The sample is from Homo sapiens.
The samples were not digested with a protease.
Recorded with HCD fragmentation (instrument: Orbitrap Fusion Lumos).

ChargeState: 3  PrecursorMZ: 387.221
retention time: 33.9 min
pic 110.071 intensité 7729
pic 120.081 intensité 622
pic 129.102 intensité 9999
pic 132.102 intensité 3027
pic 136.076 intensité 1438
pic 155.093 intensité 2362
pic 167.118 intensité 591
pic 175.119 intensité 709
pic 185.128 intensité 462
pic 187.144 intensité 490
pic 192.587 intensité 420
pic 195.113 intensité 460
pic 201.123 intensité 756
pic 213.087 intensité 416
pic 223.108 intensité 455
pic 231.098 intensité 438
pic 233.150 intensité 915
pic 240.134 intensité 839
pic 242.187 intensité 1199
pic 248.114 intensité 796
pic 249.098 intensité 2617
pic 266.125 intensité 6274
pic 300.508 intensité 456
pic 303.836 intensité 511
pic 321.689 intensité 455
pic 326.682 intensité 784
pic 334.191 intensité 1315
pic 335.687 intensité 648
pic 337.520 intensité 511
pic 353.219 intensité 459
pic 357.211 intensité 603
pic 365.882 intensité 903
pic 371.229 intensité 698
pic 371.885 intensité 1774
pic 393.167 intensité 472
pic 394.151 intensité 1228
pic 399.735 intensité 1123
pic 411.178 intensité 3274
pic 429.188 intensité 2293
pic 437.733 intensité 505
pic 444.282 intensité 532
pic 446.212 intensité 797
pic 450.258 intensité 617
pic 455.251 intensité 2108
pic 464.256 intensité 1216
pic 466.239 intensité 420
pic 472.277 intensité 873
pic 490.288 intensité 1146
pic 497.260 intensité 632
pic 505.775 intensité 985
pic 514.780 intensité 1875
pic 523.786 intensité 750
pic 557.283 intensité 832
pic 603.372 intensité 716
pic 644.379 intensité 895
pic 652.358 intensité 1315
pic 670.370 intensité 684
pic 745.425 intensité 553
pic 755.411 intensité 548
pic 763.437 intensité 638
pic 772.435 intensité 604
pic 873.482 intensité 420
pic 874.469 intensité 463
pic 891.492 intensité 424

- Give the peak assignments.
    110.071 Imm-H
  132.102 y(1)
  136.076 Imm-Y
  213.087 internal-ET-H2O
  231.098 internal-ET
  233.150 y(2)
  242.187 internal-KL
  248.114 b(2)-H2O
  249.098 b(2)-NH3
  266.125 b(2)
  326.682 b(5)-H2O++
  335.687 b(5)++
  353.219 internal-LKE-H2O
  371.229 internal-LKE
  399.735 b(6)++
  411.178 b(3)-H2O
  429.188 b(3)
  455.251 b(7)-H2O++
  464.256 b(7)++
  472.277 y(4)-H2O
  490.288 y(4)
  505.775 b(8)-H2O++
  514.780 b(8)++
  557.283 b(4)
  603.372 y(5)
  652.358 b(5)-H2O
  670.370 b(5)

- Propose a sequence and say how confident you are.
  HQYKLKETI (99%)

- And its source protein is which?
  Apolipoprotein B-100 (APOB, P04114), residues 2366 to 2374.

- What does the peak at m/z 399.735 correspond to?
  At m/z 399.735 the ion is b(6)++, which denotes the first 6 residues (HQYKLK), charge 2+.